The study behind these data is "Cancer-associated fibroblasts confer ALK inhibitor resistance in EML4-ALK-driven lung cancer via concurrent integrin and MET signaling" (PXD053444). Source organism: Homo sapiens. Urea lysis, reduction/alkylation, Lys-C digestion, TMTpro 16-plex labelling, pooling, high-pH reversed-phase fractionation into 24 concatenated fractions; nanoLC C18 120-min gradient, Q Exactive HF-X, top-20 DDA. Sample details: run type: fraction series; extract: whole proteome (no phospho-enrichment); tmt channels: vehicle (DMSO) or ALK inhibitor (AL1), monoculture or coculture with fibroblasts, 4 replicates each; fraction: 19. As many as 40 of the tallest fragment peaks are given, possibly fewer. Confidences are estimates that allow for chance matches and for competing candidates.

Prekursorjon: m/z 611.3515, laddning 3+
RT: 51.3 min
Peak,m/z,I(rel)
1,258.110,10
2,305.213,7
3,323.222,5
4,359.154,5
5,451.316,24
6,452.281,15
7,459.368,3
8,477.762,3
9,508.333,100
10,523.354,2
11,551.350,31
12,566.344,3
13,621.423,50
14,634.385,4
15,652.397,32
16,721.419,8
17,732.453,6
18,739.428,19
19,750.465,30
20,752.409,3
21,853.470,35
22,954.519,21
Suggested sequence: (+304.21)-FVTSNTQELGK(+304.21) - 0.99
Cleavages seen: 9 of 10; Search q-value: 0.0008; Protein match: Serrate RNA effector molecule homolog (SRRT, Q9BXP5); Protein positions: 700-710; Protein's organism: Homo sapiens; Stretches of unproven order: L9-G10
Marked peaks: 451.32: y1; 621.42: y3; 750.47: y4; 452.28: b1; 551.35: b2; 652.40: b3; 739.43: b4; 853.47: b5; 954.52: b6; 732.45: y4-H2O; 634.39: b3-H2O; 721.42: b4-H2O; 523.35: a2; 359.15: internal-TQE; 305.21: cleaved tag